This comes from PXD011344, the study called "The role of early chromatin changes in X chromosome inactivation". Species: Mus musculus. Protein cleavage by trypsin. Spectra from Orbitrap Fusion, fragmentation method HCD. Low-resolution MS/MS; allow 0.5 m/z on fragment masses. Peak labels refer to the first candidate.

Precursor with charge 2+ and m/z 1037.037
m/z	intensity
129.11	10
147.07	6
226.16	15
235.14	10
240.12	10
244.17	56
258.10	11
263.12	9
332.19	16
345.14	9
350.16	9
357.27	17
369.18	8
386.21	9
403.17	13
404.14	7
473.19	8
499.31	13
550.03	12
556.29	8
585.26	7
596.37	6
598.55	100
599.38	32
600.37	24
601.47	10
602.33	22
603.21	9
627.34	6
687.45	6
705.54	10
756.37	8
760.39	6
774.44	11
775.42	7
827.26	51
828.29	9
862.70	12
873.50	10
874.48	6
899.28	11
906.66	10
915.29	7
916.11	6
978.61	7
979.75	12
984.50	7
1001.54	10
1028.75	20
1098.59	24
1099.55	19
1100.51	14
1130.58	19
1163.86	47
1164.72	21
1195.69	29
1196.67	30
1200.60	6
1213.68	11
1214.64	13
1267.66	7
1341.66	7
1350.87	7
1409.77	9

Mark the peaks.
* 129.11 = y1-H2O
* 147.07 = y1
* 226.16 = y2-H2O
* 235.14 = a2
* 244.17 = y2
* 263.12 = b2
* 332.19 = b3-H2O
* 350.16 = b3
* 357.27 = y3
* 403.17 = b4-H2O
* 827.26 = y14^2
* 862.70 = y15^2
* 979.75 = y17^2
* 1195.69 = y10-NH3
* 1341.66 = y11

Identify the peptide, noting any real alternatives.
- DFSAPTLEDHFNKTILPK - near certain, 99%

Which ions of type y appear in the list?
y1, y2, y3, y11, y14, y15 and y17.

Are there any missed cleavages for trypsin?
Number missed: 1, directly after K13.